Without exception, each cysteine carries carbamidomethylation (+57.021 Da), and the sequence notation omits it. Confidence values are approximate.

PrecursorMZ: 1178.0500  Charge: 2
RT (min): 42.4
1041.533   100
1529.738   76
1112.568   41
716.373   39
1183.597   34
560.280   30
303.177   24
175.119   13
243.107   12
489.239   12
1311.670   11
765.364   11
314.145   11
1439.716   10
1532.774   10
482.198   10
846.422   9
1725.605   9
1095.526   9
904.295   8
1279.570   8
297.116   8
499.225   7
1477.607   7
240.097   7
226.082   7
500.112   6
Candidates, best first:
* NQANACQQQQAAPVEGVAGEQR as its M+1 isotope | fairly high
PTMs: only the fixed ones
Intensity explained: 71%
Source protein: Spectrin alpha chain, erythrocytic 1 (SPTA1, P02549)
Location: 960-981
Protein's organism: Homo sapiens
Measured neutral mass: 2354.085 Da (M+1 peak)
Order not fixed by the main ion series: N1-Q2, N4-A5, C6-Q8, P13-E15, G16-V17, G19-E20
Labelled peaks: 1041.533 y10 | 1112.568 y11 | 716.373 y7 | 1183.597 y12 | 560.280 y5 | 303.177 y2 | 175.119 y1 | 243.107 b2 | 489.239 y4 | 1311.670 y13 | 314.145 b3 | 1439.716 y14 | 482.198 b5-17 | 1095.526 y11-17 | 297.116 b3-17 | 499.225 b5 | 226.082 b2-17

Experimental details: The biological material was derived from Homo sapiens. Sample details: material: colon mucosa biopsy (sigmoid); clinical group: ulcerative colitis (non-inflamed tissue); method: nanoLC C18, Q Exactive Plus, positive DDA, label-free. The enzyme used for digestion was trypsin. Fragmentation: HCD.